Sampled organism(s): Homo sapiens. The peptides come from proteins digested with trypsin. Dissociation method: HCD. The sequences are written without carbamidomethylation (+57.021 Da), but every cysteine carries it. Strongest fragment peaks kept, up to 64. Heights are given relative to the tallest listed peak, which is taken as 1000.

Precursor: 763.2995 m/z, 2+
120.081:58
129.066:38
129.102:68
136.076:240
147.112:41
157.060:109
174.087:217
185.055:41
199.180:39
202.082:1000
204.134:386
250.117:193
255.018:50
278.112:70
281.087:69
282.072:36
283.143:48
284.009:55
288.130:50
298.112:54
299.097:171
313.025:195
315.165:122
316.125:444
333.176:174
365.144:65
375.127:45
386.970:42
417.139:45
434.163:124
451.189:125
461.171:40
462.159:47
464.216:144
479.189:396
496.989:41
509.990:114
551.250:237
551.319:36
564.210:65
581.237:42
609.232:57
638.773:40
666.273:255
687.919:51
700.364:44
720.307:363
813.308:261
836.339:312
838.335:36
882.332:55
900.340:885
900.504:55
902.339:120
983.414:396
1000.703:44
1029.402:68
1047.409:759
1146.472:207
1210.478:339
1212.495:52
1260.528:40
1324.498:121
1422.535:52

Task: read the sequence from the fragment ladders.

Since the precursor at m/z 763.2995 has charge 2+, its neutral mass is 1524.584 Da.

y series, read from the C-terminus, beginning at water plus a proton (19.018):
y1 147.112: +128.094 = K
y2 204.134: +57.022 = G
y3 333.176: +129.042 = E
y4 464.216: +131.040 = M
y5 551.250: +87.034 = S
y6 666.273: +115.023 = D
y7 813.308: +147.035 = M(+15.99)
y8 900.340: +87.032 = S
y9 1047.409: +147.069 = F
y10 1210.478: +163.069 = Y
From the final y ion to the whole peptide (MH+): 315.11 = possibly E + W (order not shown)

Stepping through the b ions from the N-terminus, beginning from a proton (1.007):
b2 202.082: +201.075 = possibly N + S (order not shown)
b3 316.125: +114.043 = N
b4 479.189: +163.064 = Y

Together the steps give (201.075 Da)NYFSM[Oxidation]DSMEGK, with each open stretch written as its mass.

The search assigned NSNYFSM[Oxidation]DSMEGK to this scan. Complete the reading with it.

Gap 201.075 -> NS (201.075)
Peptide mass: 1524.586 Da (calculated).

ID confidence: 0.99
Peak labels:
* 120.081 = F immonium
* 129.102 = y1-H2O
* 136.076 = Y immonium
* 147.112 = y1
* 174.087 = a2
* 185.055 = b2-NH3
* 202.082 = b2
* 204.134 = y2
* 250.117 = internal NY-CO
* 278.112 = internal NY
* 288.130 = a3
* 298.112 = b3-H2O
* 299.097 = b3-NH3
* 315.165 = y3-H2O
* 316.125 = b3
* 333.176 = y3
* 365.144 = internal SNY
* 451.189 = a4
* 461.171 = b4-H2O
* 462.159 = b4-NH3
* 464.216 = y4
* 479.189 = b4
* 551.250 = y5
* 609.232 = b5-NH3
* 666.273 = y6
* 813.308 = y7
* 836.339 = y8-CH4SO
* 882.332 = y8-H2O
* 900.340 = y8
* 983.414 = y9-CH4SO
* 1029.402 = y9-H2O
* 1047.409 = y9
* 1146.472 = y10-CH4SO
* 1210.478 = y10
* 1324.498 = y11